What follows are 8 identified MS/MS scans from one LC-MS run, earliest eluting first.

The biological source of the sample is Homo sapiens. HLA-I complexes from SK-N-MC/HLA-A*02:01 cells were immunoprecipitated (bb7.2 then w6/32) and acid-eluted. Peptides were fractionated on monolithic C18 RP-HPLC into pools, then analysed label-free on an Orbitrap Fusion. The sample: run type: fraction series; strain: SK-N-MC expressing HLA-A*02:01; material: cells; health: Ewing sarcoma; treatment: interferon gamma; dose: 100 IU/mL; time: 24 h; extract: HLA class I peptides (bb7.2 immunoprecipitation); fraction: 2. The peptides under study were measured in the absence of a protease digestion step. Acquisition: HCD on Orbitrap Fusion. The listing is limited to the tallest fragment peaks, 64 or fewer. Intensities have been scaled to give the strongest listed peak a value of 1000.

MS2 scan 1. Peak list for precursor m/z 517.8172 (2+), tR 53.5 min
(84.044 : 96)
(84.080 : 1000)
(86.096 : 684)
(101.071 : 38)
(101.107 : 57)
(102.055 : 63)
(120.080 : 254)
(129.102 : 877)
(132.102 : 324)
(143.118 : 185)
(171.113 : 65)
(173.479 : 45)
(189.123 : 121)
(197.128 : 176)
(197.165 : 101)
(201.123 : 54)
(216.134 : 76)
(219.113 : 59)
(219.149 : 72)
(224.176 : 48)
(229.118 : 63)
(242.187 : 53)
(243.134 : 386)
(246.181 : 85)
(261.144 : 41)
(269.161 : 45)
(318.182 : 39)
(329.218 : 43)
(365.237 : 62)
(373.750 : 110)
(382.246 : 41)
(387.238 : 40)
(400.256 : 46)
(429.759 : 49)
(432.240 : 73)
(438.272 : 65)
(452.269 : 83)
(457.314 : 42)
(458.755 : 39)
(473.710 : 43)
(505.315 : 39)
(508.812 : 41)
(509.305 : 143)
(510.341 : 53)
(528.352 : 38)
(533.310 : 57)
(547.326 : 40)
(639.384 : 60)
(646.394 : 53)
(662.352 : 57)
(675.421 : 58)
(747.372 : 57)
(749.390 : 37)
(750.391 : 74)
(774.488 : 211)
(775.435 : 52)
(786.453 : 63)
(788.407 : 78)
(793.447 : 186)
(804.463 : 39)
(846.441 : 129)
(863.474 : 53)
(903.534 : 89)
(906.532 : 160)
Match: KLSKAFVEL - 99%
Molecular formula: C49H83N11O13
Protein's organism: Homo sapiens
Ion assignments: y1 (132.102) | y2 (261.144) | y7 (793.447) | y8 (906.532) | b2 (242.187) | b3 (329.218) | b4 (457.314) | b5 (528.352) | b6 (675.421) | b7 (774.488) | b8 (903.534) | b8(2+) (452.269) | y2-H2O (243.134) | y7-H2O (775.435) | b2-H2O (224.176) | b5-H2O (510.341) | a1 (101.107) | precursor-H2O(2+) (508.812) | precursor-NH3(2+) (509.305) | int(AFV) (318.182) | int(LSKA) (400.256) | imm(E-H2O) (84.044) | imm(K-NH3) (84.080) | imm(L/I) (86.096) | imm(E) (102.055) | imm(F) (120.080)

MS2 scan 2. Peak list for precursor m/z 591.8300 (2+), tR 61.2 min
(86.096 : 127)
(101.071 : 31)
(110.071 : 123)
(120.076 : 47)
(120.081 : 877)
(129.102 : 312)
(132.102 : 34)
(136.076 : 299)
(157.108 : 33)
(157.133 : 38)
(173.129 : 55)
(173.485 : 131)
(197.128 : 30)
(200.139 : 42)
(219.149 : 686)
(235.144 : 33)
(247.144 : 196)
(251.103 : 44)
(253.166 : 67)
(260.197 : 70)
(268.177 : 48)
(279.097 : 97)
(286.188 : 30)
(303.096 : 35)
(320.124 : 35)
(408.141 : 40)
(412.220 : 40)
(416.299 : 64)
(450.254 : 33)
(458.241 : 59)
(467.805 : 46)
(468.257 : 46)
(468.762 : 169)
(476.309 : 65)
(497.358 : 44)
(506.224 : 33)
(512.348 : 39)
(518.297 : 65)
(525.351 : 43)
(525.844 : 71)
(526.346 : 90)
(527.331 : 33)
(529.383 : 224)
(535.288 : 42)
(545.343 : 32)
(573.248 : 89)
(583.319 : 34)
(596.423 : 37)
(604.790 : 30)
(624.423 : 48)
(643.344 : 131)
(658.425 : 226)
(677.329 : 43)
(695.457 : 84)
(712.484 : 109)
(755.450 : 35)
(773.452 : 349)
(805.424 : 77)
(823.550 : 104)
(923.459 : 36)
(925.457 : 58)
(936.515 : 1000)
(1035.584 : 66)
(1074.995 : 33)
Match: FVYDEIRKL - 99%
Molecular formula: C56H87N13O15
Ion assignments: y1 (132.102) | y2 (260.197) | y3 (416.299) | y4 (529.383) | y5 (658.425) | y6 (773.452) | y7 (936.515) | y7(2+) (468.762) | y8 (1035.584) | y8(2+) (518.297) | b2 (247.144) | b7 (923.459) | a2 (219.149) | precursor-NH3(2+) (583.319) | int(YD-CO) (251.103) | int(YD) (279.097) | int(YDE) (408.141) | int(EIRK) (527.331) | imm(L/I) (86.096) | imm(F) (120.081) | imm(Y) (136.076)

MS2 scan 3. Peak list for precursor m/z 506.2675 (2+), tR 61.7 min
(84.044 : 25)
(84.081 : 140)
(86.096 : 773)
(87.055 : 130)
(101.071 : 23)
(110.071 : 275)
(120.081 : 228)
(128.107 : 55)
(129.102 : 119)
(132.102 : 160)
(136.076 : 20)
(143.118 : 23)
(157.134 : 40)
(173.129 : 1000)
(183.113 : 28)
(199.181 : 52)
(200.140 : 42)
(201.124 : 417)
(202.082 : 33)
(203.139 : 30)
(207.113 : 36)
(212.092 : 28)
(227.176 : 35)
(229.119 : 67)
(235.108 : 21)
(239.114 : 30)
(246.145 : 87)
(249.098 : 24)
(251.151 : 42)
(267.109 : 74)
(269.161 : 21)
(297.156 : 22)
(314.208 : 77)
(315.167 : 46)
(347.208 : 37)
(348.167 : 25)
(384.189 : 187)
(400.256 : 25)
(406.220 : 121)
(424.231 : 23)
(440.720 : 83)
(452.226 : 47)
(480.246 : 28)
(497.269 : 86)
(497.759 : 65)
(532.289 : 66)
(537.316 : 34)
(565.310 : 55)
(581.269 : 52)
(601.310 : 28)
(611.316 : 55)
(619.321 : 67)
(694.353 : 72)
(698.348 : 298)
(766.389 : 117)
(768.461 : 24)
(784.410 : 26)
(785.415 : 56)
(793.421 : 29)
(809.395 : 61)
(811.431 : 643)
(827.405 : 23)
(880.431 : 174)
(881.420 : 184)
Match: KAFGQSFNL - 99%
Molecular formula: C47H70N12O13
Protein's organism: Homo sapiens
Ion assignments: y1 (132.102) | y2 (246.145) | y4 (480.246) | b2 (200.140) | b3 (347.208) | b5 (532.289) | b6 (619.321) | b7 (766.389) | b8 (880.431) | b8(2+) (440.720) | y2-NH3 (229.119) | b2-NH3 (183.113) | b6-H2O (601.310) | precursor-NH3(2+) (497.759) | imm(Q-NH3) (84.044) | imm(K-NH3) (84.081) | imm(L/I) (86.096) | imm(N) (87.055) | imm(Q) (101.071) | imm(F) (120.081)

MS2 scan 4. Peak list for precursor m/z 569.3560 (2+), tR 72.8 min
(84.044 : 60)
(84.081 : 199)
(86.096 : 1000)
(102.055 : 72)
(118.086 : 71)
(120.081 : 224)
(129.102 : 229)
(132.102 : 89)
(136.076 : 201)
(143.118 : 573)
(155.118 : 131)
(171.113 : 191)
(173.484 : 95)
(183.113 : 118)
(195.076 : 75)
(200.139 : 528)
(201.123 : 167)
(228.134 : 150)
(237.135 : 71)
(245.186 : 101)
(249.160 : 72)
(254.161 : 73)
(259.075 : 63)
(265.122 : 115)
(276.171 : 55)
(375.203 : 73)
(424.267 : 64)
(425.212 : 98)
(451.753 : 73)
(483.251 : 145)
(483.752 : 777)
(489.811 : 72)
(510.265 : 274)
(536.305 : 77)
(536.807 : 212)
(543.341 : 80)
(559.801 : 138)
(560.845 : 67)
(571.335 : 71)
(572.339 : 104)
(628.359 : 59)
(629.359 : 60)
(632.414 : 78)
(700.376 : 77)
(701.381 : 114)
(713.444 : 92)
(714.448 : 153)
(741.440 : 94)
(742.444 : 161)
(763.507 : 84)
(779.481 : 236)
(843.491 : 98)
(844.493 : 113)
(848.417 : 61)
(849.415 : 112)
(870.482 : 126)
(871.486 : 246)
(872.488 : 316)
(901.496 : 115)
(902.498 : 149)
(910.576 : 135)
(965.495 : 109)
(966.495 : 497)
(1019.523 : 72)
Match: NLFKKVYLL - 95%
Molecular formula: C57H92N12O12
Protein's organism: Homo sapiens
Ion assignments: y1 (132.102) | y2 (245.186) | y6 (763.507) | y7 (910.576) | b2 (228.134) | b3 (375.203) | a2 (200.139) | precursor-NH3(2+) (560.845) | imm(K-NH3) (84.081) | imm(L/I) (86.096) | imm(F) (120.081) | imm(Y) (136.076)
Probably mixed in: GLPRFGIEM(ox)V, 2+, precursor 567.80. Ions: y1 (118.086) | b2 (171.113) | y2 (265.122) | b4 (424.267) | b5 (571.335) | b6 (628.359) | b7 (741.440) | b8 (870.482)

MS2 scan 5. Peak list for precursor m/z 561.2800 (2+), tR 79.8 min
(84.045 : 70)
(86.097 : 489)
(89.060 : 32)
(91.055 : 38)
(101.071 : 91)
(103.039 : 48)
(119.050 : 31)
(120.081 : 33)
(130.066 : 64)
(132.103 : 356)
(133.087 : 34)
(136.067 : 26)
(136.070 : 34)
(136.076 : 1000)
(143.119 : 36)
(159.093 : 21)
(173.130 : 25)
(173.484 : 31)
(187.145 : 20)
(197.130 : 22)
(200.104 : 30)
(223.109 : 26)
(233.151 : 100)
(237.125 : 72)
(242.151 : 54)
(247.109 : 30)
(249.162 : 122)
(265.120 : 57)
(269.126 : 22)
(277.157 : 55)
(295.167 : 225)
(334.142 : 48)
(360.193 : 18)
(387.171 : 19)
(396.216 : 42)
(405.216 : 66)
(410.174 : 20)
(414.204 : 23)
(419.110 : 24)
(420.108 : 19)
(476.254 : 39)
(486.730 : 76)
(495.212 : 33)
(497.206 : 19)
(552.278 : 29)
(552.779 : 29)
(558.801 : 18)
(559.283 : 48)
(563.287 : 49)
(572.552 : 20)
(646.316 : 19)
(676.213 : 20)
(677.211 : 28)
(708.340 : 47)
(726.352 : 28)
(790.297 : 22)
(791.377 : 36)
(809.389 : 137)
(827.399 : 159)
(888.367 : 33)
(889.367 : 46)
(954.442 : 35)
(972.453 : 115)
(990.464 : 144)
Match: YLQASYTYL - 99%
Molecular formula: C54H76N10O16
Protein's organism: Homo sapiens
Ion assignments: y1 (132.103) | y2 (295.167) | y3 (396.216) | y4 (559.283) | y5 (646.316) | b2 (277.157) | b3 (405.216) | b4 (476.254) | b5 (563.287) | b6 (726.352) | b7 (827.399) | b8 (990.464) | b6-H2O (708.340) | b7-H2O (809.389) | b8-H2O (972.453) | a2 (249.162) | precursor-H2O(2+) (552.278) | int(QA) (200.104) | int(YT-CO) (237.125) | int(LQ) (242.151) | int(YT-H2O) (247.109) | int(YT) (265.120) | imm(Q-NH3) (84.045) | imm(L/I) (86.097) | imm(Q) (101.071) | imm(Y) (136.076) | precursor-H2O(2+) isotope (552.779)

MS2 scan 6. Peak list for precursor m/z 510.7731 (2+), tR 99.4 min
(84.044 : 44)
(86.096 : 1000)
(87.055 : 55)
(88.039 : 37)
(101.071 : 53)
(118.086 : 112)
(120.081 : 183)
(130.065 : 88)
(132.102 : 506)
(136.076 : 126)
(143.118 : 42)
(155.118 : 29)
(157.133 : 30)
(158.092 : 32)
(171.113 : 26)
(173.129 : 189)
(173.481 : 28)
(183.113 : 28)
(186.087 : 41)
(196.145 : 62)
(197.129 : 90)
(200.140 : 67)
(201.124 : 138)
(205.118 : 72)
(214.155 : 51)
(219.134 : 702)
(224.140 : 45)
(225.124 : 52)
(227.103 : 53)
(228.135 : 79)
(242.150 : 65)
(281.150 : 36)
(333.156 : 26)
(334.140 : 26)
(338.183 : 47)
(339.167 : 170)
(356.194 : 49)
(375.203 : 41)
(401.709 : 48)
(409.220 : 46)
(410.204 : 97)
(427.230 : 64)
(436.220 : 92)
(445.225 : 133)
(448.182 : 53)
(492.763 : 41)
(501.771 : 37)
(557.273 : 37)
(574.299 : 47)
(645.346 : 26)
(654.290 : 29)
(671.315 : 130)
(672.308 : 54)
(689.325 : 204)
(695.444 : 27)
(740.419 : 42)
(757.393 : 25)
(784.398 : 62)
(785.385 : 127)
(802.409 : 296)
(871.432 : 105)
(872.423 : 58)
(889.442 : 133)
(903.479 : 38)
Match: QLNAFDISL - 99%
Molecular formula: C46H73N11O15
Protein's organism: Homo sapiens
Ion assignments: y1 (132.102) | y2 (219.134) | b2 (242.150) | b3 (356.194) | b4 (427.230) | b5 (574.299) | b6 (689.325) | b7 (802.409) | b8 (889.442) | y2-H2O (201.124) | b2-H2O (224.140) | b2-NH3 (225.124) | b3-H2O (338.183) | b3-NH3 (339.167) | b4-H2O (409.220) | b4-NH3 (410.204) | b5-NH3 (557.273) | b6-H2O (671.315) | b7-H2O (784.398) | b7-NH3 (785.385) | b8-H2O (871.432) | b8-NH3 (872.423) | a1 (101.071) | a2 (214.155) | precursor-H2O(2+) (501.771) | int(NA-CO) (158.092) | int(NA) (186.087) | int(LN-CO) (200.140) | int(LN) (228.135) | int(NAF) (333.156) | int(AFD) (334.140) | int(NAFD) (448.182) | imm(Q-NH3) (84.044) | imm(L/I) (86.096) | imm(N) (87.055) | imm(D) (88.039) | imm(F) (120.081)

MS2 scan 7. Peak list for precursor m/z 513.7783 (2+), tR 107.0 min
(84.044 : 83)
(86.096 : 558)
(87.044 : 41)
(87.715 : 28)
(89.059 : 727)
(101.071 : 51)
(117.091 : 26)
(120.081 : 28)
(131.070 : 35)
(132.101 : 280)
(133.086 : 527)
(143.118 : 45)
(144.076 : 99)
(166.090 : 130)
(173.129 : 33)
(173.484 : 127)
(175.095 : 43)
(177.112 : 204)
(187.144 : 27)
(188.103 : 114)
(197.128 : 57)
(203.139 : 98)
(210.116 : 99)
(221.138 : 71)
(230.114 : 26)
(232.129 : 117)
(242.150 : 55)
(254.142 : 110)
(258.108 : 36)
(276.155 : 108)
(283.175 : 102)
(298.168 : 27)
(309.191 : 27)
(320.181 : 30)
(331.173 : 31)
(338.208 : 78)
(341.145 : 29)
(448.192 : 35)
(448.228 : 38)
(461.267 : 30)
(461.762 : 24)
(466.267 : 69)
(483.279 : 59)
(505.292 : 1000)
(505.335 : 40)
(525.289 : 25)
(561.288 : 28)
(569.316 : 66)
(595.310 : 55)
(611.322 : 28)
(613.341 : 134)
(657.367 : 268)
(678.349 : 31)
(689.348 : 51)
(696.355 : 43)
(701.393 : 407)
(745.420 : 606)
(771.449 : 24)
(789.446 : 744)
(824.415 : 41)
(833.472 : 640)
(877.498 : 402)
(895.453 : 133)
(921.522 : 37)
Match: (pyro)-QLLQETQAL - 99%
Molecular formula: C45H75N11O16
Protein's organism: Homo sapiens
Ion assignments: y1 (132.101) | y2 (203.139) | y5 (561.288) | y6 (689.348) | b3 (338.208) | b4 (466.267) | b5 (595.310) | b6 (696.355) | b7 (824.415) | b8 (895.453) | b6-H2O (678.349) | a1 (84.044) | a2 (197.128) | imm(L/I) (86.096) | imm(Q) (101.071)

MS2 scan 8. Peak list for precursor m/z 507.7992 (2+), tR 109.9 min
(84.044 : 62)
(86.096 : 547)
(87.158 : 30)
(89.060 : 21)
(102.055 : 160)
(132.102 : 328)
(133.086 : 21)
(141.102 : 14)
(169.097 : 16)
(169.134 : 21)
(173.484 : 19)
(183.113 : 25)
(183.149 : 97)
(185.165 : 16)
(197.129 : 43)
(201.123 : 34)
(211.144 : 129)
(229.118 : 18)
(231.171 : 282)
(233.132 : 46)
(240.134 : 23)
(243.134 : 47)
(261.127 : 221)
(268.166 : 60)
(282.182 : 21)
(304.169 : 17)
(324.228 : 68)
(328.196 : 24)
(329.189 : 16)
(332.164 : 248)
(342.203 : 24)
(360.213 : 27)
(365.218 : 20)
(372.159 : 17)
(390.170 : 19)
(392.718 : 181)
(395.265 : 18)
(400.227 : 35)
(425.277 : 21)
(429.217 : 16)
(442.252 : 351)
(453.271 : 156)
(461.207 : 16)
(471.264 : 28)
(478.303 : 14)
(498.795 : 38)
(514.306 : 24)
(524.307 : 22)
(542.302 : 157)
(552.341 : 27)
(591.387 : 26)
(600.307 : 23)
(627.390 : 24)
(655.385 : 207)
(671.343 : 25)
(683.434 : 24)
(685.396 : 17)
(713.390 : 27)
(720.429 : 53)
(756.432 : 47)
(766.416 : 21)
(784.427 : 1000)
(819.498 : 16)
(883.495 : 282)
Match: M(ox)LAPLLEVI - 99%
Molecular formula: C47H83N9O13S
Protein's organism: Homo sapiens
Ion assignments: y1 (132.102) | y2 (231.171) | y3 (360.213) | y6 (683.434) | b2 (261.127) | b3 (332.164) | b4 (429.217) | b5 (542.302) | b6 (655.385) | b7 (784.427) | b8 (883.495) | y3-H2O (342.203) | b2-CH4SO (197.129) | b3-CH4SO (268.166) | b4-CH4SO (365.218) | b5-CH4SO (478.303) | b6-CH4SO (591.387) | b7-CH4SO (720.429) | b7-H2O (766.416) | b8-CH4SO (819.498) | a2 (233.132) | a3 (304.169) | a5 (514.306) | a6 (627.390) | a7 (756.432) | precursor-H2O(2+) (498.795) | int(AP-CO) (141.102) | int(AP) (169.097) | int(PL-CO) (183.149) | int(EV-CO) (201.123) | int(PL) (211.144) | int(EV) (229.118) | int(LE) (243.134) | int(LAP) (282.182) | int(PLL) (324.228) | int(LAPL) (395.265) | int(PLLE) (453.271) | int(PLLEV) (552.341) | imm(E-H2O) (84.044) | imm(L/I) (86.096) | imm(E) (102.055)